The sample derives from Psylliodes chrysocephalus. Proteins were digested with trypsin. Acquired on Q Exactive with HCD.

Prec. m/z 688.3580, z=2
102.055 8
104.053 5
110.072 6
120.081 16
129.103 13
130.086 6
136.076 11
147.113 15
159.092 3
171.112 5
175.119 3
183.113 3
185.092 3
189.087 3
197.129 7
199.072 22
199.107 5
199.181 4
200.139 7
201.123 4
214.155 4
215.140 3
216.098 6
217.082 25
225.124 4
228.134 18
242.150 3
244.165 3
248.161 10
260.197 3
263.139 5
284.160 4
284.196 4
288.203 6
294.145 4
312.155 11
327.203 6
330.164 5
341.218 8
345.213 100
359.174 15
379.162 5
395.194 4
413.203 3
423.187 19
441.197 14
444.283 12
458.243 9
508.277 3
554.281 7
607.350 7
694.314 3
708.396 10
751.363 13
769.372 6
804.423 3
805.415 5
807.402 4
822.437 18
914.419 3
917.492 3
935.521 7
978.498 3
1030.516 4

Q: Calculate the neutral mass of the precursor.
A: Applying (m/z − 1.00728) × 2 yields 1374.701 Da.

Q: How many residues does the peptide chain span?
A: A total of 12 residues.

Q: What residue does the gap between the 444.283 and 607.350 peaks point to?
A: They sit 163.067 apart, and that matches tyrosine (Y) (residue mass 163.063).

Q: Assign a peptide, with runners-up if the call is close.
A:
- (pyro)-QLSELNTYVPTK (prob. 0.99)

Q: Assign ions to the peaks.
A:
102.06,imm E
129.10,y1-H2O
130.09,y1-NH3
136.08,imm Y
147.11,y1
171.11,int(PT-CO)
183.11,int(LS-H2O)
189.09,int(SE-CO)
197.13,a2
199.07,int(SE-H2O)
199.11,int(PT)
200.14,int(LN-CO)
201.12,int(LS)
216.10,int(NT)
217.08,int(SE)
225.12,b2
228.13,int(LN)
248.16,y2
263.14,int(YV)
284.16,a3
294.15,b3-H2O
312.16,b3
327.20,y3-H2O
330.16,int(LSE)
345.21,y3
379.16,int(NTY)
413.20,a4
423.19,b4-H2O
441.20,b4
444.28,y4
554.28,b5
607.35,y5
708.40,y6
751.36,b7-H2O
769.37,b7
804.42,y7-H2O
805.42,y7-NH3
822.44,y7
914.42,b8-H2O
935.52,y8

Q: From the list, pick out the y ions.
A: y1, y2, y3, y4, y5, y6, y7 and y8.